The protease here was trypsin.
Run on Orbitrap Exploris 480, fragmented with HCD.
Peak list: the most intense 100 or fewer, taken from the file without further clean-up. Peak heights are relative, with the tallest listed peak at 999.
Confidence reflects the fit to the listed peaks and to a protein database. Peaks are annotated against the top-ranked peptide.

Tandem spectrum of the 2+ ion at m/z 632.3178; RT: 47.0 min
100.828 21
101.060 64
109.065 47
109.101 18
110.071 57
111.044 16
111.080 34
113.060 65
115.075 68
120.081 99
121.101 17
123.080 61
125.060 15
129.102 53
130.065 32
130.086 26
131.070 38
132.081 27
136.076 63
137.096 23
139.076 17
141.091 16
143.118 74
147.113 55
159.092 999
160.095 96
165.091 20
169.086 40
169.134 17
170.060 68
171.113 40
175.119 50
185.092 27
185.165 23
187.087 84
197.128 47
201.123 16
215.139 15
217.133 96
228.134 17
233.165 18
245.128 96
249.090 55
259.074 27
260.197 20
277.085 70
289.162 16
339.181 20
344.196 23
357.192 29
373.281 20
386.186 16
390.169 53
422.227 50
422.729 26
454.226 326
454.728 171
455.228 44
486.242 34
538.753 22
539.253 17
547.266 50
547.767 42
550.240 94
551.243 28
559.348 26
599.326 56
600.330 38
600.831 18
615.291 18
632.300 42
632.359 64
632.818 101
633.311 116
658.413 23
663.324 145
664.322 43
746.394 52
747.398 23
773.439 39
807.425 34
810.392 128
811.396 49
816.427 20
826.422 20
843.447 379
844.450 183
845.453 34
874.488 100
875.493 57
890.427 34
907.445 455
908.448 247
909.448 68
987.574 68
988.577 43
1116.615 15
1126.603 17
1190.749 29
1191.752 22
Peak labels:
- y1, 175.119
- y2, 289.162
- y4, 550.240
- y5, 663.324
- y6, 810.392
- y7, 907.445
- y7 2+, 454.226
- y8 2+, 547.266
- b2, 171.113
- b3, 357.192
- y4-CH4SO, 486.242
- y5-CH4SO, 599.326
- y6-CH4SO, 746.394
- y7-CH4SO, 843.447
- y7-NH3, 890.427
- y7-CH4SO 2+, 422.227
- y8-NH3 2+, 538.753
- b3-H2O, 339.181
- a2, 143.118
- int. PF-CO, 217.133
- int. IN, 228.134
- int. PF, 245.128
- imm. F, 120.081
- imm. W, 159.092
- imm. W isotope, 160.095
- y7-CH4SO 2+ isotope, 422.729
- y7 2+ isotope, 454.728
- y7 2+ 2nd isotope, 455.228
- y8-NH3 2+ isotope, 539.253
- y8 2+ isotope, 547.767
- y4 isotope, 551.243
- y5-CH4SO isotope, 600.330
- y5 isotope, 664.322
- y6-CH4SO isotope, 747.398
- y6 isotope, 811.396
- y7-CH4SO isotope, 844.450
- y7-CH4SO 2nd isotope, 845.453
- y7 isotope, 908.448
- y7 2nd isotope, 909.448
Peptide call: GLWPFINM[+15.9949]NR
Confidence in the match: 99%
Modifications: oxidation on M8; Monoisotopic mass: 1262.6230 Da; Explained intensity: 65%; Measured neutral mass: 1262.621 Da